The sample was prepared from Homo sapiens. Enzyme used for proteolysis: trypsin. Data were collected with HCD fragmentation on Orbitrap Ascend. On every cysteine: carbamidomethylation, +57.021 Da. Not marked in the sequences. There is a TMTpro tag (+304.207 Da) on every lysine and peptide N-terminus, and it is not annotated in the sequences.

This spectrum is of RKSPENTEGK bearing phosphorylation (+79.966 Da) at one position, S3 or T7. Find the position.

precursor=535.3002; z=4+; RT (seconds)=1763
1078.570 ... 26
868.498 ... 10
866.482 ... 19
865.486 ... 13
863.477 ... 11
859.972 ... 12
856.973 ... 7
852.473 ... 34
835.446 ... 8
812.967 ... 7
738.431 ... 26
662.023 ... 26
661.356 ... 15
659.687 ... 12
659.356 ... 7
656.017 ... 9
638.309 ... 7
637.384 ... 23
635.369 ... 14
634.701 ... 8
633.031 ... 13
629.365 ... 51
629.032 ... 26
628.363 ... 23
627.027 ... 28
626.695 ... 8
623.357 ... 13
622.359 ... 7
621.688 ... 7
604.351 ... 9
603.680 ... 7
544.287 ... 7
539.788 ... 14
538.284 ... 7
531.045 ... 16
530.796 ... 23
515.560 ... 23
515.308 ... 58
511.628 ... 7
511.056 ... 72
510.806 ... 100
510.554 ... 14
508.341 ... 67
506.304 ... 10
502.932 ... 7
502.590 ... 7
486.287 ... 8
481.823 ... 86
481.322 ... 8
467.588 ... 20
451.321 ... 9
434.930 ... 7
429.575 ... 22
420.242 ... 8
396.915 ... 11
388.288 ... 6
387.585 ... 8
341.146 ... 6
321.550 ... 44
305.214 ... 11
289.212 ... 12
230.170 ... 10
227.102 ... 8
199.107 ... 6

It is S3, and not T7, that fits y4 at 738.431, y5 at 852.473 and y7 at 1078.570. Site assignment: S3 (RKS(ph)PENTEGK).

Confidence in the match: 99%
Peak assignments: y1 at 451.32, y2 at 508.34, y3 at 637.38, y4 at 738.43, y5 at 852.47, y7 at 1078.57, y7(2+) at 539.79, b5(3+) at 429.58, b6(3+) at 467.59, b8(3+) at 544.29, y5-17 at 835.45, b3-98(2+) at 481.82, p-98(4+) at 510.81, p-18(4+) at 530.80, p-17(4+) at 531.05, int PEN at 341.15, intact tag at 305.21, p-98(4+) 13C at 511.06